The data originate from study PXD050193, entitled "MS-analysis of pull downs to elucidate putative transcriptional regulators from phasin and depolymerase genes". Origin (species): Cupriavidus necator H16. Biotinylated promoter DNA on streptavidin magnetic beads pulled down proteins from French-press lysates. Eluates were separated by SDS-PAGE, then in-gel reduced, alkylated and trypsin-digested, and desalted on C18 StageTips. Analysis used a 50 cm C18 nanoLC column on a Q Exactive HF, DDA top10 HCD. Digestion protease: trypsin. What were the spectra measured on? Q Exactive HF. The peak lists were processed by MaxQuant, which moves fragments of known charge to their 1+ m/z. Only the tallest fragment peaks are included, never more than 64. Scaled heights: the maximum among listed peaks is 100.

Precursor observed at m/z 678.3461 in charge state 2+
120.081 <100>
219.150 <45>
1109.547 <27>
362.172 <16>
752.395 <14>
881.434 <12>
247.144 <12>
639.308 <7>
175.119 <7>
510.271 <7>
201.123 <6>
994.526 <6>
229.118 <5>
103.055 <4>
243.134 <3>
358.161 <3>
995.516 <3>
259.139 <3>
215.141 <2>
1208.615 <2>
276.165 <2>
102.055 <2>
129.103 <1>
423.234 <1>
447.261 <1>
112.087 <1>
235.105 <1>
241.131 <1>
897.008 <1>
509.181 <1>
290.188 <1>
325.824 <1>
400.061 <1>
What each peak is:
175.12 y1 +R
276.17 y2 +T
423.23 y3 +F
510.27 y4 +S
639.31 y5 +E
752.40 y6 +L
881.43 y7 +E
994.53 y8 +L
1109.55 y9 +D
1208.62 y10 +V
247.14 b2 +FV
362.17 b3 +D
259.14 y2-NH3
219.15 a2
201.12 int(DL-CO)
215.14 int(LE-CO)
229.12 int(DL)
243.13 int(LE)
358.16 int(DLE)
102.06 immonium E
112.09 immonium R-NH3
120.08 immonium F
Potential peptides:
1. FVDLELESFTR (confidence 0.99)
Modifications: none
Theoretical neutral mass: 1354.6769 Da
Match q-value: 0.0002
Taxon: Cupriavidus necator